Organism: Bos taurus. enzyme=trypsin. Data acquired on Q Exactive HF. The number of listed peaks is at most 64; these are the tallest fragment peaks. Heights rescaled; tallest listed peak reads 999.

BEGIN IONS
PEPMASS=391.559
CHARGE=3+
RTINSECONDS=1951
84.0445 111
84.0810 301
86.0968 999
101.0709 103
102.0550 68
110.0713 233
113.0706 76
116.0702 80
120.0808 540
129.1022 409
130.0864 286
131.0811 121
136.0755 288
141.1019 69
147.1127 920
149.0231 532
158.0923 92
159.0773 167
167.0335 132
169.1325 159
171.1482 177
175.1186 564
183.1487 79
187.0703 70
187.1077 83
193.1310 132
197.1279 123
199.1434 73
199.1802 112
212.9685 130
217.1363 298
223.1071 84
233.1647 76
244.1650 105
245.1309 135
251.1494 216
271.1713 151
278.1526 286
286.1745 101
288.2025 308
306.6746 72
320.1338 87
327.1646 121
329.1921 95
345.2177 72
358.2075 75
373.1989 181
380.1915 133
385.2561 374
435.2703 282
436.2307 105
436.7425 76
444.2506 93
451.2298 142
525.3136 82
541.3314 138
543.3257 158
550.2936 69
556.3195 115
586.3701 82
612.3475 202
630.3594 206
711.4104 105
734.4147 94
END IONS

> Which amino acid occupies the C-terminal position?
Arginine (R).

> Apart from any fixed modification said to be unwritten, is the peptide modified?
Negative.

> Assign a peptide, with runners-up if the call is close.
ASSVVVSGTPIR
Certainty: 99%

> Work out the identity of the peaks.
y1 at 175.1186, y2 at 288.2025, y3 at 385.2561, y3^2 at 193.1310, y5 at 543.3257, y6 at 630.3594, b2 at 159.0773, b5 at 444.2506, y1-17 at 158.0923, y2-17 at 271.1713, y6-18 at 612.3475, y6-18^2 at 306.6746, y7-18 at 711.4104, b4-18 at 327.1646, b6-18 at 525.3136, a2 at 131.0811, internal SVV at 286.1745, Imm-L/I at 86.0968

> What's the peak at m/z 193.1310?
The signal at m/z 193.1310 is annotated y3^2: the last 3 residues (PIR), charge 2+.

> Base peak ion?
The signal at m/z 86.0968 corresponds to Imm-L/I, namely the immonium ion of leucine or isoleucine.